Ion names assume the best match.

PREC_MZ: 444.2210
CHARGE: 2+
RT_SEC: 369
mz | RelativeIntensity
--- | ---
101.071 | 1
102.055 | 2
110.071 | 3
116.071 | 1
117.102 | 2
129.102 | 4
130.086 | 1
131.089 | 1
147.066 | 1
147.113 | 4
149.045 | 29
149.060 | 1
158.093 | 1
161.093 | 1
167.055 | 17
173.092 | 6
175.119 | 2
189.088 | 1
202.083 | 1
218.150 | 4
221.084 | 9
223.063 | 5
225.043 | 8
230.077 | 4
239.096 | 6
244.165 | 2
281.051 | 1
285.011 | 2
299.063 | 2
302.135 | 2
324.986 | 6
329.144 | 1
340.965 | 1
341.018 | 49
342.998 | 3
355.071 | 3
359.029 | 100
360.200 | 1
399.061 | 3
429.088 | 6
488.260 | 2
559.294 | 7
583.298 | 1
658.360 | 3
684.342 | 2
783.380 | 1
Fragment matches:
ion	m/z
y1 +R	175.119
y3 +AN	360.200
y4 +Q	488.260
y5 +A	559.294
y6 +V	658.360
b2 +ND	230.077
b3 +V	329.144
y1-NH3	158.093
a2	202.083
Imm-Q	101.071
Match: NDVAQANR 90%
Molecular formula: C34H58N14O14 | Theoretical neutral mass: 886.4257 Da | Precursor mass error: +2.0 ppm | Explained intensity: 8% | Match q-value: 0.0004 | Measured neutral mass: 886.427 Da

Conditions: Proteins were proteolysed with trypsin. The mass spectrometer used was Orbitrap Exploris 240, with HCD as the fragmentation method.